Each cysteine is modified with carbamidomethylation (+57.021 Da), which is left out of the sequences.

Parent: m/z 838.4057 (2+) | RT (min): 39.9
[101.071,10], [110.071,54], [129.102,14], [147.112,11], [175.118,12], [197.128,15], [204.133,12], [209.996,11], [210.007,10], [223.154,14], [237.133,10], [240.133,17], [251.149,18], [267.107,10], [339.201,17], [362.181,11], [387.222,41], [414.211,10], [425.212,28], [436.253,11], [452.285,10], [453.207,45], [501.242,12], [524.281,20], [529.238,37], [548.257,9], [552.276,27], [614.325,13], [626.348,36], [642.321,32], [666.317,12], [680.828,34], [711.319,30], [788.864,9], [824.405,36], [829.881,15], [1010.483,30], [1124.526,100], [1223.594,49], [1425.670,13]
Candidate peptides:
#1 VSEHVNWIYQNMR (high, 99%)
Modifications: none; Formula: C74H110N22O21S; Monoisotopic mass: 1674.7937 Da; Error: +1.9 ppm; Matched intensity: 61%; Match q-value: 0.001; Protein match: Elastase-1-like (LOC116297737, A0A6P8I2Y9); Protein positions: 245-257; Measured neutral mass: 1674.797 Da; Residues the ladder does not order: S2-E3, Q10-M12
Peak labels:
[101.071,10] <imm(Q)>, [110.071,54] <imm(H)>, [129.102,14] <none>, [147.112,11] <none>, [175.118,12] <y1>, [197.128,15] <none>, [204.133,12] <none>, [209.996,11] <none>, [210.007,10] <none>, [223.154,14] <none>, [237.133,10] <int HV>, [240.133,17] <none>, [251.149,18] <none>, [267.107,10] <int EH>, [339.201,17] <none>, [362.181,11] <none>, [387.222,41] <none>, [414.211,10] <int NWI>, [425.212,28] <a4>, [436.253,11] <none>, [452.285,10] <none>, [453.207,45] <b4>, [501.242,12] <none>, [524.281,20] <a5>, [529.238,37] <none>, [548.257,9] <y4>, [552.276,27] <b5>, [614.325,13] <none>, [626.348,36] <none>, [642.321,32] <none>, [666.317,12] <b6>, [680.828,34] <y10^2>, [711.319,30] <y5>, [788.864,9] <y12^2>, [824.405,36] <y6>, [829.881,15] <p-17^2>, [1010.483,30] <y7>, [1124.526,100] <y8>, [1223.594,49] <y9>, [1425.670,13] <none>

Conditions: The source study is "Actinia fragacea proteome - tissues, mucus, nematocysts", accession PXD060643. The sample originates from Actinia fragacea. Sample details: extract: SDT buffer protein extract, trypsin digest. Proteins were digested with trypsin. Spectra were recorded on Q Exactive HF using HCD fragmentation.